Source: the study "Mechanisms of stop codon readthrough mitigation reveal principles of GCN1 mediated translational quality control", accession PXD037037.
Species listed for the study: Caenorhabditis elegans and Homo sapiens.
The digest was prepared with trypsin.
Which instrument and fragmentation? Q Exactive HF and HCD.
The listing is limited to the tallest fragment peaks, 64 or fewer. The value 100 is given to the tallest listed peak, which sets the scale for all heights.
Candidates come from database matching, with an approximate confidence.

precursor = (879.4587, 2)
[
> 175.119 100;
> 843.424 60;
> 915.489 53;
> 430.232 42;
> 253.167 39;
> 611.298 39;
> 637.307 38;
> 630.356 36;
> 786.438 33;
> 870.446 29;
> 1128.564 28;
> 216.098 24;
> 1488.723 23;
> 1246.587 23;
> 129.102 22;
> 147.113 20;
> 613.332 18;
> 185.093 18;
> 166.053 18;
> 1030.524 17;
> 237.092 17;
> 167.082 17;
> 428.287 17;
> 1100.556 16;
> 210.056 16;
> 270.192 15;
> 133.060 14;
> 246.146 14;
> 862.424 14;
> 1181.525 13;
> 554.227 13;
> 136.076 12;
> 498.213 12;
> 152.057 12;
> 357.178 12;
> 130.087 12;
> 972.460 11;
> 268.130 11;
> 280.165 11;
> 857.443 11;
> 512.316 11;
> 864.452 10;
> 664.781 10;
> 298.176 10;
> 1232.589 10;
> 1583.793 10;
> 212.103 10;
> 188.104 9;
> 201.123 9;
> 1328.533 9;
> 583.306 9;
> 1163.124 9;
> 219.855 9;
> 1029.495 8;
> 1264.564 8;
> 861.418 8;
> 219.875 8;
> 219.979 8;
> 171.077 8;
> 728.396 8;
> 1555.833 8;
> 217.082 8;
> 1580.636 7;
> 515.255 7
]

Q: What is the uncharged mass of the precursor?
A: 1756.903 Da, from (m/z − 1.00728) × 2.

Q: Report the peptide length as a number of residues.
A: Its length is 16 residues.

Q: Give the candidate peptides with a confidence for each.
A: IRLESEDEGVPSTAVR
How sure: firm, 99%

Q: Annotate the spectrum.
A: 167.082 int. PS-H2O | 175.119 y1 | 185.093 int. PS | 217.082 int. ES | 253.167 b2-NH3 | 270.192 b2 | 357.178 int. PSTA | 512.316 b4 | 515.255 b9++ | 613.332 y6-NH3 | 630.356 y6 | 728.396 b6 | 786.438 y8 | 843.424 b7 | 870.446 precursor-H2O++ | 915.489 y9 | 972.460 b8 | 1029.495 b9 | 1030.524 y10 | 1100.556 a10 | 1128.564 b10 | 1246.587 y12 | 1488.723 y14 | 1583.793 b15

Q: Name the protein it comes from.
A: Cyclin-dependent kinase 1 (cdk-1, P34556, Caenorhabditis elegans), residues 53 to 68.

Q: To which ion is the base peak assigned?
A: For m/z 175.119, the assignment is y1: the last residue (R), charge 1+.

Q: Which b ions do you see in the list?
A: b2, b4, b6, b7, b8, b9, b10 and b15.